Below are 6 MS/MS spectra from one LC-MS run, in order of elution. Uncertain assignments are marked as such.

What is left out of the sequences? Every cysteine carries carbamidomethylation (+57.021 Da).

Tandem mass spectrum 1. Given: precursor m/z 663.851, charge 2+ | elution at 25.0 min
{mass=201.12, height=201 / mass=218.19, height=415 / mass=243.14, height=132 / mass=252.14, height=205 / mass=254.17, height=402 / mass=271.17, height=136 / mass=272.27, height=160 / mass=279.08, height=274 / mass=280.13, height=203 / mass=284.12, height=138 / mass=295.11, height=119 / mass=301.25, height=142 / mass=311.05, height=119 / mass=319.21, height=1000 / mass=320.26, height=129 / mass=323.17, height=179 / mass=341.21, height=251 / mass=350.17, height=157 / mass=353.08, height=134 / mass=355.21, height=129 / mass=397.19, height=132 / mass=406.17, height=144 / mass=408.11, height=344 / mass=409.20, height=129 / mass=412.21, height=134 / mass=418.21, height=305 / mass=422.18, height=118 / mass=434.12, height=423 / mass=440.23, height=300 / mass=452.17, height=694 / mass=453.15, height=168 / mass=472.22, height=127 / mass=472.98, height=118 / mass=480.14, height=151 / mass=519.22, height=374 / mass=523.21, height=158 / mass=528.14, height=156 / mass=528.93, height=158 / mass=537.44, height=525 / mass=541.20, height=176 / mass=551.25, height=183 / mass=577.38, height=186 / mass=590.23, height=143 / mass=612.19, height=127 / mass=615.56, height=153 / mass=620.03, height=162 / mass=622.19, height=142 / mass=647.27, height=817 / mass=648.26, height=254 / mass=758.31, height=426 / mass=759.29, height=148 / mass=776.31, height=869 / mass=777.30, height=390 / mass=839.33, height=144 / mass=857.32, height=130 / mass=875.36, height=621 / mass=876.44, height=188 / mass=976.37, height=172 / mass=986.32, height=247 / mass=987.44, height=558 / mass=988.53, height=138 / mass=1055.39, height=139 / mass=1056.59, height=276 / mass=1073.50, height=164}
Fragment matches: 218.19 -> y2 +AK; 319.21 -> y3 +T; 418.21 -> y4 +V; 519.22 -> y5 +T; 590.23 -> y6 +A; 647.27 -> y7 +G; 776.31 -> y8 +E; 875.36 -> y9 +V; 976.37 -> y10 +T; 1073.50 -> y11 +P; 537.44 -> y11++; 254.17 -> b3 +VGN(-nh3); 452.17 -> b5 +PT; 551.25 -> b6 +V; 434.12 -> b5-H2O; 323.17 -> a4; 523.21 -> a6; 453.15 -> b5 iso1; 648.26 -> y7 iso1; 777.30 -> y8 iso1; 876.44 -> y9 iso1
Proposed peptide: VGN(-nh3)PTVEGATVTAK
How sure: 70%
Close rivals: anything else, 30%

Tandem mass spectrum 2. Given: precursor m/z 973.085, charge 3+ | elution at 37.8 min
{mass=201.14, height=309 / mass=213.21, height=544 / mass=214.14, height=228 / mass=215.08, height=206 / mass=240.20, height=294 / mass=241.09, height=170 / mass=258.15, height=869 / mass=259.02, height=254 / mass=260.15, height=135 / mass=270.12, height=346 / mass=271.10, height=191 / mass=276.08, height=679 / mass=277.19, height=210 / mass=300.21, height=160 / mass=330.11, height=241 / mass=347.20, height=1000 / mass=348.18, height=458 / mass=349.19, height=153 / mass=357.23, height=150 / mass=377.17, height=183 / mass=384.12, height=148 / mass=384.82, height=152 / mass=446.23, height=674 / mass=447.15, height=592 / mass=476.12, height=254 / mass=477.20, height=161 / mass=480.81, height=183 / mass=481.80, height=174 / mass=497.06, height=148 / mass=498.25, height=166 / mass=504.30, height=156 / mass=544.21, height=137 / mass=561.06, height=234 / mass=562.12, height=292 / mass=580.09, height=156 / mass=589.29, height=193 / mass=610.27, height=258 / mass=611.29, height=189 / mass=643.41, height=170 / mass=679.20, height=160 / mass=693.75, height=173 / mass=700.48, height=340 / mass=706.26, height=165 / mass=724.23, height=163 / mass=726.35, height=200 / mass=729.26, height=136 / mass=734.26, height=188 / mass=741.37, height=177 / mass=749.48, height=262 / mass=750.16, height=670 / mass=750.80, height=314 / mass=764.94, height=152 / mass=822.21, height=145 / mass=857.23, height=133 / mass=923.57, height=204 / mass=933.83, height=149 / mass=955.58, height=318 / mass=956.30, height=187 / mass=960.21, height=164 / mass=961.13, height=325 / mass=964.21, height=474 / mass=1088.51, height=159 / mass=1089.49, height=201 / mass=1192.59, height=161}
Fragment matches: 276.08 -> y2 +EK; 377.17 -> y3 +T; 706.26 -> y6 +TID; 476.12 -> b4; 1088.51 -> b9
Proposed peptide: KMTDPDREDEAWAEEYEDTIDTEK via the M+1 peak
How sure: 30%
Close rivals: anything else, 70%

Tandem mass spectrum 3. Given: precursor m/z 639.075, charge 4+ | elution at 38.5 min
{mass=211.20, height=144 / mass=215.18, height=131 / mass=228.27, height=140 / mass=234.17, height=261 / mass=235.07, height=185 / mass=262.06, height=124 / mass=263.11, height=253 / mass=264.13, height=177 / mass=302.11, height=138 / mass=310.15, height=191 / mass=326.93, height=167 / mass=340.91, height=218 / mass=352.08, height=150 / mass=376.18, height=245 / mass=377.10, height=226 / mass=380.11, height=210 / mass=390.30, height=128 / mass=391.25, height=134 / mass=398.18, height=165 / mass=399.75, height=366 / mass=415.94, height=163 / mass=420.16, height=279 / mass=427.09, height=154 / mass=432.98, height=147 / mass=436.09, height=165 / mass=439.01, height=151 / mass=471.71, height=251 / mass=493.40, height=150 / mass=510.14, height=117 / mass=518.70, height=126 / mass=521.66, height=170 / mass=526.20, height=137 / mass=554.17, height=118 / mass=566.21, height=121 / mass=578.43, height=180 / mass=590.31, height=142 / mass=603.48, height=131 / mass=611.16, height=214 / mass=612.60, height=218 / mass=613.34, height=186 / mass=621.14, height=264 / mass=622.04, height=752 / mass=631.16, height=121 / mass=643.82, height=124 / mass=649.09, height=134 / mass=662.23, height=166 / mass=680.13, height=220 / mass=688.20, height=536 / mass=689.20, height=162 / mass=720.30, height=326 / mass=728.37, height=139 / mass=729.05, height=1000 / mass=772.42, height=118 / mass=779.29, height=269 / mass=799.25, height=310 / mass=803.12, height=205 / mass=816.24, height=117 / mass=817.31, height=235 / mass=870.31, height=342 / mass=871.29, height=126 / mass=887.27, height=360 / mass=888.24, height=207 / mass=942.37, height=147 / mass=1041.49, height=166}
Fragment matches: nothing assigned
Proposed peptide: no confident match

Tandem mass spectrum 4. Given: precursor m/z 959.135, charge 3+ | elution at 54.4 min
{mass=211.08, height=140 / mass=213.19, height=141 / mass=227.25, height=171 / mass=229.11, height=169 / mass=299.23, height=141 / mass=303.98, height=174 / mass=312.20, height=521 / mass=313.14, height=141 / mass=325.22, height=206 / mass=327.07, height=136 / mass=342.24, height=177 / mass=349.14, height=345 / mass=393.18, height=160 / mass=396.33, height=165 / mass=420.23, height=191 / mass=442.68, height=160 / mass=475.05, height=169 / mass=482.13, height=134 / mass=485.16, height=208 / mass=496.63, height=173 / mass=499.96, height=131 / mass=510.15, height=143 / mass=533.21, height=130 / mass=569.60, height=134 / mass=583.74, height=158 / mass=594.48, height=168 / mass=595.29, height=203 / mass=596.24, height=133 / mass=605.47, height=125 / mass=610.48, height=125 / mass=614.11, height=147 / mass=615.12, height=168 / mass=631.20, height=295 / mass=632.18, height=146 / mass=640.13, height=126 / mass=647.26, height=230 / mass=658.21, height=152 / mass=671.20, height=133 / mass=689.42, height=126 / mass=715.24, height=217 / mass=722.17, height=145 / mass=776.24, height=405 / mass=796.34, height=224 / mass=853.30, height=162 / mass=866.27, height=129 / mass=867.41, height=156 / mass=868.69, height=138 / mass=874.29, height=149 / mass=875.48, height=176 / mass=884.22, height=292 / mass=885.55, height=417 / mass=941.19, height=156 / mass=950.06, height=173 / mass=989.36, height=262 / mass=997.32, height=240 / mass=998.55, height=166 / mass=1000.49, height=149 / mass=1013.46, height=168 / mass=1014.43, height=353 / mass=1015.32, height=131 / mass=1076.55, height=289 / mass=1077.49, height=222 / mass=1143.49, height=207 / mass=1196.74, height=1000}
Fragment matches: 349.14 -> y3 +SDK; 420.23 -> y4 +A; 533.21 -> y5 +L; 647.26 -> y6 +N; 874.29 -> y8 +NI; 989.36 -> y9 +D; 1076.55 -> y10 +S; 776.24 -> y14++; 631.20 -> b6; 884.22 -> b9 +GPV; 997.32 -> b10 +I; 485.16 -> b5-NH3; 614.11 -> b6-NH3; 671.20 -> b7-NH3; 866.27 -> b9-H2O; 867.41 -> b9-NH3; 632.18 -> b6 iso1; 1077.49 -> y10 iso1
Proposed peptide: QGMNAEGPVIIDVPVDYSDNINLASDK via the M+1 peak
How sure: 85%
Close rivals: anything else, 15%
Backbone bonds with an ion: 11 of 26

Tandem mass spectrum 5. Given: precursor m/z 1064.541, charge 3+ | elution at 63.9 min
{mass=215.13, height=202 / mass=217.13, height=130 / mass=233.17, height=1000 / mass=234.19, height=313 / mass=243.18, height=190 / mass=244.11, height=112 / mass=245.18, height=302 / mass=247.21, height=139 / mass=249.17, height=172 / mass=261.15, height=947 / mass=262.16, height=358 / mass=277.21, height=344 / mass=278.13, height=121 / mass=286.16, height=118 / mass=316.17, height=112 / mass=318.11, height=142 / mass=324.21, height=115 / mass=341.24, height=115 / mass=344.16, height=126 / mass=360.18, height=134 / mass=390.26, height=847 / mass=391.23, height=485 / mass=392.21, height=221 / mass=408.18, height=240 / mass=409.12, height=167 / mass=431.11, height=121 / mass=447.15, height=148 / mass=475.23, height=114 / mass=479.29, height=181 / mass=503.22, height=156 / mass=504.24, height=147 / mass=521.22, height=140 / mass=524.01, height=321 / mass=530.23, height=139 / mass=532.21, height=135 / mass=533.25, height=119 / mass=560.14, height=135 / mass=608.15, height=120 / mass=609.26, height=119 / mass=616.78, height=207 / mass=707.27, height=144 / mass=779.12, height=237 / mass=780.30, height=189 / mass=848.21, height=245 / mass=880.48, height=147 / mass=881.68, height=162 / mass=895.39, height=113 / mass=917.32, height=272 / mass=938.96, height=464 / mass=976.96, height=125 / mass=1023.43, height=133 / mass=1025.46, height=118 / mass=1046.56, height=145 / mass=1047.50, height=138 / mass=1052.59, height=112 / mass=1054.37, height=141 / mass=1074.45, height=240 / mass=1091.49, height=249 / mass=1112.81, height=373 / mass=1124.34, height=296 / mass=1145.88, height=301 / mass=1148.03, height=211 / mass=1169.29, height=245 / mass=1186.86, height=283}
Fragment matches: nothing assigned
Proposed peptide: none found

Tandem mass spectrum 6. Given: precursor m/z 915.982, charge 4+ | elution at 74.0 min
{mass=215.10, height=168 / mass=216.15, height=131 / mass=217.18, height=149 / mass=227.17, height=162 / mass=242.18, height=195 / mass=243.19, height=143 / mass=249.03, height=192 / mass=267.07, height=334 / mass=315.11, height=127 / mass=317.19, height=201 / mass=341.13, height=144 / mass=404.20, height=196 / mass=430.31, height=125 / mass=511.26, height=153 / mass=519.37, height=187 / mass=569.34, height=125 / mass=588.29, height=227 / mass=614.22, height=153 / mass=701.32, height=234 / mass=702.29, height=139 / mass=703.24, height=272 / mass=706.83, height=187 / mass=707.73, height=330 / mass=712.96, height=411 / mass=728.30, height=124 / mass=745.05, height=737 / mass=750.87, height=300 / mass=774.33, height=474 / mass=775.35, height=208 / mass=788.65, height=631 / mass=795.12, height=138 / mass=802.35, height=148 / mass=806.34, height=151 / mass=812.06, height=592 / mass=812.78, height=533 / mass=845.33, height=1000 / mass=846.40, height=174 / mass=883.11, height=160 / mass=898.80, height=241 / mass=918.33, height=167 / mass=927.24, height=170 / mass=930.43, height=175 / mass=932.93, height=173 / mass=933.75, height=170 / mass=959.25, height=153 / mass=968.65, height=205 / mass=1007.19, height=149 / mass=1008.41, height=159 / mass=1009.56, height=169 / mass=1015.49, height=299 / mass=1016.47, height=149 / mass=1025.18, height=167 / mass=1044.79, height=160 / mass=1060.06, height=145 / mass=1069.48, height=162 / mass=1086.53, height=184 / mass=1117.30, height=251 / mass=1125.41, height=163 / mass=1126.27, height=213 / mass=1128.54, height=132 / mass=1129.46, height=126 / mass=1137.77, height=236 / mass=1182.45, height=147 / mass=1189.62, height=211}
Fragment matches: 317.19 -> y3 +AAR; 404.20 -> y4 +S; 588.29 -> y6 +AL; 703.24 -> y7 +D; 774.33 -> y8 +A; 845.33 -> y9 +A; 1015.49 -> y11 +VA; 1128.54 -> y12 +L; 1189.62 -> y24++; 267.07 -> b2 +EH; 1069.48 -> b20++; 712.96 -> b20+++; 1125.41 -> b21++ +I; 750.87 -> b21+++; 788.65 -> b22+++ +I; 812.06 -> b23+++ +A; 249.03 -> b2-H2O; 1060.06 -> b20-H2O++; 775.35 -> y8 iso1; 846.40 -> y9 iso1; 1016.47 -> y11 iso1
Proposed peptide: EHPVVINSIASHHGDEEPTSIIAVLVAAADALSAAR
How sure: 90%
Backbone bonds with an ion: 14 of 35

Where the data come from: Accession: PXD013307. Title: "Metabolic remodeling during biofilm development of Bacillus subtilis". Species: Bacillus subtilis subsp. subtilis NCIB 3610 = ATCC 6051 = DSM 10. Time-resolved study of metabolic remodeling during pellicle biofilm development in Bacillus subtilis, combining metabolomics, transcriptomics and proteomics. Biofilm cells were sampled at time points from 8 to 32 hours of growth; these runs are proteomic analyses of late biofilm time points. Recorded for this sample: strain: NCIB 3610; material: pellicle biofilm cells; time: 28 h. For digestion, trypsin was used. Frag. method: HCD. Fragment masses are of low resolution, good to about 0.5 m/z.